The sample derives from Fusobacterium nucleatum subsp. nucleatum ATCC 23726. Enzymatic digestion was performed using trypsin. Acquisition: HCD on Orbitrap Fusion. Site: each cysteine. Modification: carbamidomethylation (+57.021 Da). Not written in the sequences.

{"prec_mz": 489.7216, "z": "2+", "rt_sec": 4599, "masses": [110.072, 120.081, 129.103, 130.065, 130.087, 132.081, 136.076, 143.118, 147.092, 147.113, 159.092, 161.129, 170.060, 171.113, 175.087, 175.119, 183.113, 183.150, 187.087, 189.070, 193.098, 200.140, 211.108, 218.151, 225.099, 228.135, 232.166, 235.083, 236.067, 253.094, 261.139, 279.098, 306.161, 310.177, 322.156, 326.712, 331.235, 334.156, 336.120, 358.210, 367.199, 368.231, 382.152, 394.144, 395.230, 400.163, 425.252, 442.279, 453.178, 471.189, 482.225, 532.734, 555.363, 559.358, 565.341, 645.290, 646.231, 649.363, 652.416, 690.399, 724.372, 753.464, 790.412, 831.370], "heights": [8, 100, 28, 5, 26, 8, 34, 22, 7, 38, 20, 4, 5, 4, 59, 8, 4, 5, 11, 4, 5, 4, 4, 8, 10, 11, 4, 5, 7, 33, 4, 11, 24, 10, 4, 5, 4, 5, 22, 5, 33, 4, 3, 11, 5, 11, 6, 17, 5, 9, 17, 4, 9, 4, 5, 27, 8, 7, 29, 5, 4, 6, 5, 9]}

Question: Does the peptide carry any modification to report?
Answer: No modification to report.

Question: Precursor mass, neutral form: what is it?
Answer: By the relation M = (m/z − 1.00728) × 2, M is 977.429 Da.

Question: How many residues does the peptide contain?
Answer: Its length is 7 residues.

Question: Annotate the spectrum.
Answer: 120.081 (imm(F)), 129.103 (y1-H2O), 130.087 (y1-NH3), 136.076 (imm(Y)), 147.113 (y1), 159.092 (imm(W)), 279.098 (int YD), 306.161 (a2), 310.177 (y2), 334.156 (b2), 336.120 (int YDG), 367.199 (y3), 482.225 (y4), 645.290 (y5), 831.370 (y6)

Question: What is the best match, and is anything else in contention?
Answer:
1) FWYDGYK	99%

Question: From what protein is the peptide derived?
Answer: AAA-ATPase-like domain-containing protein (HMPREF0397_0320, D5RAT5), residues 271 to 277.

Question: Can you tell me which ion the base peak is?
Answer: m/z 120.081 is imm(F): the immonium ion of phenylalanine.

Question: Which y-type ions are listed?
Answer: y1, y2, y3, y4, y5 and y6.